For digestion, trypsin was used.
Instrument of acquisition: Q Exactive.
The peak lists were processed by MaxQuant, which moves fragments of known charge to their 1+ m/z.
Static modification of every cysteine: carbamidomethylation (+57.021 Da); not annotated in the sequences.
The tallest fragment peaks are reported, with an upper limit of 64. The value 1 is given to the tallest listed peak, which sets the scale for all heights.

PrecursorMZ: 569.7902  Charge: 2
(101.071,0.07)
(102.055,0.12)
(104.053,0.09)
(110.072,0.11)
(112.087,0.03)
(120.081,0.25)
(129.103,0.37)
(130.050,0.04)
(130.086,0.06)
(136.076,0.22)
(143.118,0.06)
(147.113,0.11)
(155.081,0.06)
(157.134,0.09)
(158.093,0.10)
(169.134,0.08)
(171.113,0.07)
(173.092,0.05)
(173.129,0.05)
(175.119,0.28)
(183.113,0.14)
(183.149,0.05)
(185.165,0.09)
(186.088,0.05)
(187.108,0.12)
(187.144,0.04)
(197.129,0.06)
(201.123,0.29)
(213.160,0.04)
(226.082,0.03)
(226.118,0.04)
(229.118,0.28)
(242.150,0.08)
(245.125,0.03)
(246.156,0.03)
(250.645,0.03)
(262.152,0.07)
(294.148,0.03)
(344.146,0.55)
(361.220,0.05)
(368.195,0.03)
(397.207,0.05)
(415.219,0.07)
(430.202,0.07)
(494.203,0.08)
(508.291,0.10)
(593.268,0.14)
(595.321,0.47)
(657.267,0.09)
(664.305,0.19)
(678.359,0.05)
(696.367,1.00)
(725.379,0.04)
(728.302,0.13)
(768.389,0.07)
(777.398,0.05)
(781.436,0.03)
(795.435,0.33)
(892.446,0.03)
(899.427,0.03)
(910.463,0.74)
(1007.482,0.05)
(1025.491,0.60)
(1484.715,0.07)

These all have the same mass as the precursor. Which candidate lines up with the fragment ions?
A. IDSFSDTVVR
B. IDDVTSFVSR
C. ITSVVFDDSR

Candidate B. Number of matched b and y ions: 4 for A, 11 for B and 3 for C.

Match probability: 0.99
Fragment ions: Imm-R-NH3 112.087, Imm-F 120.081, y(1)-NH3+ 158.093, y(1)+ 175.119, internal-VS 187.108, a(2)+ 201.123, b(2)+ 229.118, y(2)-NH3+ 245.125, y(2)+ 262.152, b(3)+ 344.146, y(3)+ 361.220, y(4)+ 508.291, y(5)+ 595.321, y(6)-H2O+ 678.359, y(6)+ 696.367, y(7)+ 795.435, y(8)-H2O+ 892.446, y(8)+ 910.463, y(9)-H2O+ 1007.482, y(9)+ 1025.491